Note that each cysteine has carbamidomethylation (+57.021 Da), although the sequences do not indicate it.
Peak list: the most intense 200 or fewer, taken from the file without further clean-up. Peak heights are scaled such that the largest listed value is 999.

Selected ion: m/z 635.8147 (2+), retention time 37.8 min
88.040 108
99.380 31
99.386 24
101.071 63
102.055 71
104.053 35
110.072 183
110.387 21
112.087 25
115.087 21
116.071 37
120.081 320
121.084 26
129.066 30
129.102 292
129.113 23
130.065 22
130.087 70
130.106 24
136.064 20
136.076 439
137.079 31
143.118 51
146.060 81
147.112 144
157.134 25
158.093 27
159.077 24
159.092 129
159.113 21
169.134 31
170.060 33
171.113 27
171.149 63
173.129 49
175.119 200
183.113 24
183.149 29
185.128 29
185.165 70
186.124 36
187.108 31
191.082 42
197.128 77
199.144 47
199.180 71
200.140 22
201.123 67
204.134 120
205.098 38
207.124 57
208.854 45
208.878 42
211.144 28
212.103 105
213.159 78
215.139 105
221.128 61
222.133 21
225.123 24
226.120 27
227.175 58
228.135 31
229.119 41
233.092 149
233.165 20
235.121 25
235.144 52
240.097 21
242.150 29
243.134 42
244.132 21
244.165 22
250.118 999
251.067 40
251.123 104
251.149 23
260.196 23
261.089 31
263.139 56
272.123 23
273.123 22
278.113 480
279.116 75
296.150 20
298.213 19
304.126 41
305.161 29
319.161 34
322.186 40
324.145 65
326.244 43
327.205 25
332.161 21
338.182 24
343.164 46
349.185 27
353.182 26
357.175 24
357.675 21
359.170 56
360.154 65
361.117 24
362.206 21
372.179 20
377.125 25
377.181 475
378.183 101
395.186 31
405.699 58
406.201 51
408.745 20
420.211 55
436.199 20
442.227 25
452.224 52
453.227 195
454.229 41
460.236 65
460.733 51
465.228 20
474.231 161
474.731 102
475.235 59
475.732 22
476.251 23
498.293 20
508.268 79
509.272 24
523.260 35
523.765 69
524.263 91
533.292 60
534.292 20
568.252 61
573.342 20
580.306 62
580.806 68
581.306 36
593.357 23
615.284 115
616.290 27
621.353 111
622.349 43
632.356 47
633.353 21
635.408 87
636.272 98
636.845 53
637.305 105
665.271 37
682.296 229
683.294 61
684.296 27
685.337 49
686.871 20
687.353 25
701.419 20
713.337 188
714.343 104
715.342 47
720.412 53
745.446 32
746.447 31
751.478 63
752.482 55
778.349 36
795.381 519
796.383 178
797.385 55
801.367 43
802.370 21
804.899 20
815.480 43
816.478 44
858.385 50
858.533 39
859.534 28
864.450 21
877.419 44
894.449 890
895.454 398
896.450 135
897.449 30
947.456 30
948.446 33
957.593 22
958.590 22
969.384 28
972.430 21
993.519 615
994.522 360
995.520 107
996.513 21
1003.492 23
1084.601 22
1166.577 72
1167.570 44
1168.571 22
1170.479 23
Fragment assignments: Imm-D 88.040, Imm-M 104.053, Imm-R-NH3 112.087, Imm-F 120.081, Imm-F 13C 121.084, Imm-R 129.113, Imm-Y 136.076, Imm-Y 13C 137.079, y1-NH3 158.093, int(VV-CO) 171.149, y1 175.119, int(VL-CO) 185.165, int(VV) 199.144, int(LN-CO) 200.140, int(VL) 213.159, int(LN) 228.135, int(YV-CO) 235.144, a2 250.118, int(MF-CO) 251.123, b2-NH3 261.089, int(YV) 263.139, b2 278.113, int(MF) 279.116, y2-NH3 305.161, y2 322.186, int(VLN) 327.205, a3 349.185, b3-H2O 359.170, b3-NH3 360.154, int(NDM) 361.117, int(YVV) 362.206, b3 377.181, b3 13C 378.183, y3-NH3 436.199, int(VLND) 442.227, y3 453.227, y3 13C 454.229, b4 476.251, y4 568.252, y5-NH3 665.271, y5 682.296, y5 13C 683.294, y5 13C2 684.296, y6-NH3 778.349, y6 795.381, y6 13C 796.383, y6 13C2 797.385, y7-NH3 877.419, y7 894.449, y7 13C 895.454, y7 13C2 896.450, y7 13C3 897.449, y8 993.519, y8 13C 994.522, y8 13C2 995.520
Candidate: NYVVLNDMFR 0.99
Mods: none
Calculated mass: 1269.6176 Da
Precursor mass error: -2.2 ppm
Share of listed intensity explained: 54%
Cleavages seen: 8 of 9
Measured neutral mass: 1269.615 Da
Order not fixed by the main ion series: N1-Y2

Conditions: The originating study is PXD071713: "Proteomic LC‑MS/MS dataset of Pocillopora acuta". Species: Pocillopora acuta. The sample: material: whole larvae (pool of 10); time: stage 4 settler. Protein digestion was performed with trypsin. Fragment spectra were generated by HCD and measured on Q Exactive HF.